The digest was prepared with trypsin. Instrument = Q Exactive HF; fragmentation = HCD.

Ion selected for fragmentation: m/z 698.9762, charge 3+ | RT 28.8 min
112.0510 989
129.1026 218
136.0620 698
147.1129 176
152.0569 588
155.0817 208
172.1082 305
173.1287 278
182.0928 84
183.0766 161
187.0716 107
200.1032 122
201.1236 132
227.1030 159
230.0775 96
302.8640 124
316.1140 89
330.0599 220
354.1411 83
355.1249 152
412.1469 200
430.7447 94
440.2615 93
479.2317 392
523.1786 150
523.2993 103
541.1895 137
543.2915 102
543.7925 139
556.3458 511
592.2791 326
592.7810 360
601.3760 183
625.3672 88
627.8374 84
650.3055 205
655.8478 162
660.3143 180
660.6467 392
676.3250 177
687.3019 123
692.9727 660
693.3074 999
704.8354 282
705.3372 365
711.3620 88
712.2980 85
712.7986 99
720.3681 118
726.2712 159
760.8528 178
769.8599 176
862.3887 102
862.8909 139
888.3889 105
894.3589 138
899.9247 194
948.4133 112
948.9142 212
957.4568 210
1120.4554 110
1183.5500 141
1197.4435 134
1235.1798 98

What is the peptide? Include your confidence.
QAGDGEEGPAPEPHS[Phospho]PPSKK, probability 0.99

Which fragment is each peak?
129.10	y(1)-H2O+
147.11	y(1)+
155.08	GP internal
172.11	a(2)+
182.09	b(2)-H2O+
183.08	b(2)-NH3+
187.07	GE internal
200.10	b(2)+
227.10	PE internal
230.08	GDG internal
316.11	GEE internal
354.14	b(4)-H2O+
355.12	b(4)-NH3+
412.15	b(5)-NH3+
479.23	y(8)++
541.19	b(6)-NH3+
543.29	y(10)-H3PO4++
556.35	y(5)+
592.28	y(10)++
592.78	y(10)++ 13C
625.37	y(6)-H3PO4+
655.85	y(13)-H3PO4++
676.33	y(12)++
692.97	p-H2O+++
693.31	p-NH3+++
704.84	y(13)++
705.34	y(6)-H2O+
720.37	y(14)-H3PO4++
726.27	b(8)-H2O+
862.39	y(16)++
862.89	y(16)++ 13C
894.36	b(10)-H2O+
948.41	y(18)++
948.91	y(18)++ 13C
957.46	y(8)+
1120.46	b(12)-H2O+
1183.55	y(10)+

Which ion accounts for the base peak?
The signal at m/z 693.3074 corresponds to p-NH3+++, namely the whole peptide after loss of ammonia.